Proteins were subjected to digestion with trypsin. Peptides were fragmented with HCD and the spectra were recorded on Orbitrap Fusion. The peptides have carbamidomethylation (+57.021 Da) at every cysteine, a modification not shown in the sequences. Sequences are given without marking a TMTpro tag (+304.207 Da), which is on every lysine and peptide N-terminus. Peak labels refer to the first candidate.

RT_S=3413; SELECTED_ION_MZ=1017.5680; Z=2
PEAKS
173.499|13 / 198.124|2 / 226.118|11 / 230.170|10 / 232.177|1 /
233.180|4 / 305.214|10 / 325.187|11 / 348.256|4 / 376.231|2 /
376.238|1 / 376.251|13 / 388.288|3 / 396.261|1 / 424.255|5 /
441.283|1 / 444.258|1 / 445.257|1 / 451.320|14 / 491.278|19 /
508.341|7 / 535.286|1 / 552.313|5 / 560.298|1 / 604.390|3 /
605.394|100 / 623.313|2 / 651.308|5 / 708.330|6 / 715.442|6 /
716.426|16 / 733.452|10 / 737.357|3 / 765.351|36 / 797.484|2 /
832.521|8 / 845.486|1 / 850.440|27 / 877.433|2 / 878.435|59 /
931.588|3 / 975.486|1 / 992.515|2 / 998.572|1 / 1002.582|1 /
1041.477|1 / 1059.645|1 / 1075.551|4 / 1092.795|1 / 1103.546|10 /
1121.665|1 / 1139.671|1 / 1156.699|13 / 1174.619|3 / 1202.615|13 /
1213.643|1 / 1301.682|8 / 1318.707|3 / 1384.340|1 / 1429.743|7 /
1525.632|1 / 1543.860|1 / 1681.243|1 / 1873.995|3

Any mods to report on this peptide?
Negative.

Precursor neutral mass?
Neutral mass = 2 × (m/z − 1.00728) = 2033.121 Da.

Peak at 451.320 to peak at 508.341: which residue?
A residue mass of 57.021, that of glycine (G), matches the observed gap of 57.021.

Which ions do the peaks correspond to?
451.320 y1 +K, 508.341 y2 +G, 605.394 y3 +P, 733.452 y4 +Q, 832.521 y5 +V, 931.588 y6 +V, 1059.645 y7 +Q, 1156.699 y8 +P, 1543.860 y12, 376.251 b1 +A, 491.278 b2 +D, 651.308 b3 +C, 708.330 b4 +G, 765.351 b5 +G, 878.435 b6 +L, 975.486 b7 +P, 1103.546 b8 +Q, 1202.615 b9 +V, 1301.682 b10 +V, 1429.743 b11 +Q, 715.442 y4-H2O, 716.426 y4-NH3, 1139.671 y8-NH3, 348.256 a1, 623.313 a3, 737.357 a5, 850.440 a6, 1075.551 a8, 1174.619 a9, 198.124 internal-PQ-CO, 226.118 internal-PQ, 325.187 internal-PQV, 424.255 internal-PQVV, 552.313 internal-PQVVQ, 305.214 tag ion

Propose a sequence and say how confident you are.
ADCGGLPQVVQPGK
Match probability: 0.99